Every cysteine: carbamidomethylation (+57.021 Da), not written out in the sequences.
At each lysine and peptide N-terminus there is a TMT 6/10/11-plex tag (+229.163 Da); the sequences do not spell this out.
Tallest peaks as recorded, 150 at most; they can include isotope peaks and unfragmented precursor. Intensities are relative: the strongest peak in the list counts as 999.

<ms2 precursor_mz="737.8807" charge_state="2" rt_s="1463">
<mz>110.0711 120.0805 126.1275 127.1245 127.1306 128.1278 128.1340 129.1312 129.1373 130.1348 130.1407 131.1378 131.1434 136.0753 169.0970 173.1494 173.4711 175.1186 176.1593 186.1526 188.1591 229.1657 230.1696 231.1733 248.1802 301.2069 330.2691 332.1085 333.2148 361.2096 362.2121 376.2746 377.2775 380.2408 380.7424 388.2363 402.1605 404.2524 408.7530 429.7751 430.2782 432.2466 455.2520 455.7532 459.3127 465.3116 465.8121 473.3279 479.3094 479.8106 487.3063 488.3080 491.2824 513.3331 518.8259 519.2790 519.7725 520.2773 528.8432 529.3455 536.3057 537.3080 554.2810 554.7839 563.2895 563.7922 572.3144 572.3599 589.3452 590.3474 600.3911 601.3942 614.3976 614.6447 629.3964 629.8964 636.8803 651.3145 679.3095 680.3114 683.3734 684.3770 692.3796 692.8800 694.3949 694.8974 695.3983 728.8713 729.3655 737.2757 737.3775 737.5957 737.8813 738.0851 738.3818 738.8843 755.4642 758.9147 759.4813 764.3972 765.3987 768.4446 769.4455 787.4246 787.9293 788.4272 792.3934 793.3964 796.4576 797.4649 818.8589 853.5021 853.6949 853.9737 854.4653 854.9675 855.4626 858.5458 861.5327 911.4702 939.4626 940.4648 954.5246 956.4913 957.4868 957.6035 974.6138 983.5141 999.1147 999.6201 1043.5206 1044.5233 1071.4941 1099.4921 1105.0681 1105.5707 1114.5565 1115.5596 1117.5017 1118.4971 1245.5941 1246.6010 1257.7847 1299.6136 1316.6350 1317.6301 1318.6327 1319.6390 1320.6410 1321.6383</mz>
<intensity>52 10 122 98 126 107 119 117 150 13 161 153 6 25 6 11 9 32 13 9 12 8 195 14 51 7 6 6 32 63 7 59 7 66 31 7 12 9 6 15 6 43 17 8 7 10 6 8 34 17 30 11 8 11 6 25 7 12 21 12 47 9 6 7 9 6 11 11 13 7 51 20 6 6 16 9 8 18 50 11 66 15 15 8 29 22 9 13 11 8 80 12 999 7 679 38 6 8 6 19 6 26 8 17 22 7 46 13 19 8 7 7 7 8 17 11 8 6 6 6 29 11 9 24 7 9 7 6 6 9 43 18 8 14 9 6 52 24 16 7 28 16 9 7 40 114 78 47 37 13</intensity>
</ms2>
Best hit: MASCIFCK
P(correct): 0.99
Elemental formula: C58[13C]8H109N13[15N]2O16S3 | Precursor mass error: -5.4 ppm | Bonds covered: 7 of 7 | Protein match: Adenosine 5'-monophosphoramidase HNT1 (CTHT_0017560, G0S2K6) | Protein positions: 1-8 | Species: Chaetomium thermophilum | Neutral mass: 1473.747 Da
Identified fragments:
- 376.2746: y1
- 536.3057: y2
- 683.3734: y3
- 796.4576: y4
- 956.4913: y5
- 1043.5206: y6
- 1114.5565: y7
- 361.2096: b1
- 432.2466: b2
- 519.2790: b3
- 679.3095: b4
- 792.3934: b5
- 939.4626: b6
- 1099.4921: b7
- 333.2148: a1
- 404.2524: a2
- 491.2824: a3
- 651.3145: a4
- 764.3972: a5
- 911.4702: a6
- 1071.4941: a7
- 728.8713: precursor-H2O++
- 737.8813: precursor++
- 120.0805: imm. F
- 230.1696: intact tag
- 126.1275: reporter
- 127.1245: reporter
- 127.1306: reporter
- 128.1278: reporter
- 128.1340: reporter
- 129.1312: reporter
- 129.1373: reporter
- 130.1348: reporter
- 130.1407: reporter
- 131.1378: reporter
- 131.1434: reporter
- 231.1733: intact tag 13C
- 362.2121: b1 13C
- 377.2775: y1 13C
- 520.2773: b3 13C
- 537.3080: y2 13C
- 680.3114: b4 13C
- 684.3770: y3 13C
- 738.3818: precursor++ 13C
- 738.8843: precursor++ 13C2
- 765.3987: a5 13C
- 793.3964: b5 13C
- 797.4649: y4 13C
- 940.4648: b6 13C
- 957.4868: y5 13C
- 1044.5233: y6 13C
- 1115.5596: y7 13C

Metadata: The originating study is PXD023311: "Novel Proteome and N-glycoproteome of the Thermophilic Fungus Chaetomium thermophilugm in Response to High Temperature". Derived from Thermochaetoides thermophila. The sample: strain: CGMCC 3.17990; material: mycelium; medium: CCM medium; time: 3 days growth; temperature: 30, 50 and 55 °C mixed in one TMT set; fraction: 10. Proteins were cut into peptides with trypsin. Run on Q Exactive Plus, fragmented with HCD.